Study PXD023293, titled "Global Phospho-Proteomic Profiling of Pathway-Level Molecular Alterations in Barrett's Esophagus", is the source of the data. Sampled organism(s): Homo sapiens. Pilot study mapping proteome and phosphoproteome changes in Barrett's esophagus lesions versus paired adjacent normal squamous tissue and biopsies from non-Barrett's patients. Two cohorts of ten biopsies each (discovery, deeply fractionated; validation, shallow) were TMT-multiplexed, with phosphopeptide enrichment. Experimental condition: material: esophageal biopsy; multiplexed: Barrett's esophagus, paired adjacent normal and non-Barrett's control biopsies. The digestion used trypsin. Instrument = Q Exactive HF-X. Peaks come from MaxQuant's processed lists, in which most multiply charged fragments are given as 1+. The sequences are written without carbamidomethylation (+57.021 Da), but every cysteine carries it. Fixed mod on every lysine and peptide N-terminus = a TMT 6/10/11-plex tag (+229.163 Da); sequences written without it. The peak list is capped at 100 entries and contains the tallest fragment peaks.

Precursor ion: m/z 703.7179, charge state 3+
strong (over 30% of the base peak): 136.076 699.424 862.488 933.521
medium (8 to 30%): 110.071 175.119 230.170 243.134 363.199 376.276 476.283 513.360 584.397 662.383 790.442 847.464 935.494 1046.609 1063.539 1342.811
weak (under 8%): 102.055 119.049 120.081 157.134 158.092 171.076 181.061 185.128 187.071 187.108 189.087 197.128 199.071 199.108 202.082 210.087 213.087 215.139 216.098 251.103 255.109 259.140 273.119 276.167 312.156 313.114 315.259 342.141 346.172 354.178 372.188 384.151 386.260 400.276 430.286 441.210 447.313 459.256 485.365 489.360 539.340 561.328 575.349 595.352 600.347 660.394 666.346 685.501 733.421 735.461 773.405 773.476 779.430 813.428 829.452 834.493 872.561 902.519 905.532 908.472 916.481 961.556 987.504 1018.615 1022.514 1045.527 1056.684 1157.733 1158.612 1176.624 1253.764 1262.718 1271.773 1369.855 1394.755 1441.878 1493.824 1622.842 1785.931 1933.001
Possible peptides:
- IGLADYALESGGASVISTR, probability 0.99
Mods: only the fixed ones
Chemical formula: C89[13C]4H154N23[15N]O31
Error: +0.1 ppm
Backbone bonds with an ion: 16 of 18
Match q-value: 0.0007
Protein: SUN domain-containing protein 2 (SUN2, Q9UH99)
Residues: 544-562
Measured neutral mass: 2108.132 Da
Stretches of unproven order: I1-G2, E9-S10
Annotation:
175.12: y1
276.17: y2
363.20: y3
476.28: y4
575.35: y5
662.38: y6
733.42: y7
790.44: y8
847.46: y9
1063.54: y11
1176.62: y12
400.28: b2
513.36: b3
584.40: b4
699.42: b5
862.49: b6
933.52: b7
1046.61: b8
158.09: y1-NH3
259.14: y2-NH3
346.17: y3-NH3
459.26: y4-NH3
829.45: y9-H2O
916.48: y10-H2O
1045.53: y11-H2O
1158.61: y12-H2O
315.26: a1
485.37: a3
834.49: a6
905.53: a7
1018.62: a8
157.13: int LA-CO
171.08: int ST-H2O
185.13: int LA
187.07: int AD
187.11: int SV
189.09: int ST
202.08: int SGG
215.14: int LE-CO
216.10: int GAS
243.13: int LE
273.12: int SGGA
102.06: immonium E
136.08: immonium Y
230.17: tag ion